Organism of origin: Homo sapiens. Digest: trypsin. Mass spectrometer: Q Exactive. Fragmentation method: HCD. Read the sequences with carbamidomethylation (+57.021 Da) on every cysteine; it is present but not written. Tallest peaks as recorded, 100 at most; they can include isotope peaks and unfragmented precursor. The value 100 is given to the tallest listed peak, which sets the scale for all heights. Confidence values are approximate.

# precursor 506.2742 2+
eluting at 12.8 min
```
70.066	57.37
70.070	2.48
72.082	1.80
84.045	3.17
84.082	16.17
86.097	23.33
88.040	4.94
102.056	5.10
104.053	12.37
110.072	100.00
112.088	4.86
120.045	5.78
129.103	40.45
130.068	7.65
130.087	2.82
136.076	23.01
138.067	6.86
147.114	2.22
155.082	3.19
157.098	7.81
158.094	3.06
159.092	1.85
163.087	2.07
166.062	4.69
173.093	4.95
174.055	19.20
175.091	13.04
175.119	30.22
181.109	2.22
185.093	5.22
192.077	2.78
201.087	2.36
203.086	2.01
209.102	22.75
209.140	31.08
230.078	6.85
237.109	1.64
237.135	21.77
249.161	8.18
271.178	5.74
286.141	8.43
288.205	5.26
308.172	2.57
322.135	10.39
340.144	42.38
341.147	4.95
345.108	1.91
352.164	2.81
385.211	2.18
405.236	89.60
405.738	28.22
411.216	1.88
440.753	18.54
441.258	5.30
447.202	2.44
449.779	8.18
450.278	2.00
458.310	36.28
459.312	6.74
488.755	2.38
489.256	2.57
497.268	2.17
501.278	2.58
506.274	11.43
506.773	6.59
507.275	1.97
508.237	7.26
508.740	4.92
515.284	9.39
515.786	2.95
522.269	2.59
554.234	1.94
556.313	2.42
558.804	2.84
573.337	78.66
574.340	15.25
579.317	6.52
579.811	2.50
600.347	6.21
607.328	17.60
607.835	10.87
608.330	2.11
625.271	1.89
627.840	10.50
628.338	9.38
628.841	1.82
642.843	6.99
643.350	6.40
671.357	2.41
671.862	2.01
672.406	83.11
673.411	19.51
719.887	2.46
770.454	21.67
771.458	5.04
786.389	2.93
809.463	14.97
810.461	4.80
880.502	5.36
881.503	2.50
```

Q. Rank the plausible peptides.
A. MAHVDAVIR
How sure: 0.99

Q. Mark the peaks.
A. 175.119 is y1 | 288.205 is y2 | 458.310 is y4 | 573.337 is y5 | 672.406 is y6 | 809.463 is y7 | 405.236 is y7++ | 880.502 is y8 | 440.753 is y8++ | 203.086 is b2 | 340.144 is b3 | 554.234 is b5 | 625.271 is b6 | 158.094 is y1-NH3 | 271.178 is y2-NH3 | 556.313 is y5-NH3 | 322.135 is b3-H2O | 175.091 is a2 | 497.268 is p-H2O++ | 506.274 is p++ | 181.109 is int AH-CO | 209.102 is int AH | 209.140 is int HV-CO | 237.135 is int HV | 286.141 is int VDA | 308.172 is int AHV | 352.164 is int HVD | 385.211 is int VDAV | 72.082 is V immonium | 86.097 is L/I immonium | 88.040 is D immonium | 104.053 is M immonium | 110.072 is H immonium | 112.088 is R-NH3 immonium | 341.147 is b3 isotope | 405.738 is y7++ isotope | 441.258 is y8++ isotope | 459.312 is y4 isotope | 506.773 is p++ isotope | 507.275 is p++ 2nd isotope | 574.340 is y5 isotope | 673.411 is y6 isotope | 810.461 is y7 isotope | 881.503 is y8 isotope

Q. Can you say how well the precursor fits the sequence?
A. That is an error of +0.7 ppm, since the calculated m/z is 506.2738.

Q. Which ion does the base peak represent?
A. m/z: 110.072 | Ion: H immonium | Description: the immonium ion of histidine

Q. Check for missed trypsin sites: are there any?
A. None were missed.

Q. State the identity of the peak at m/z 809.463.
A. The m/z 809.463 peak is y7, meaning the last 7 residues (HVDAVIR), charge 1+.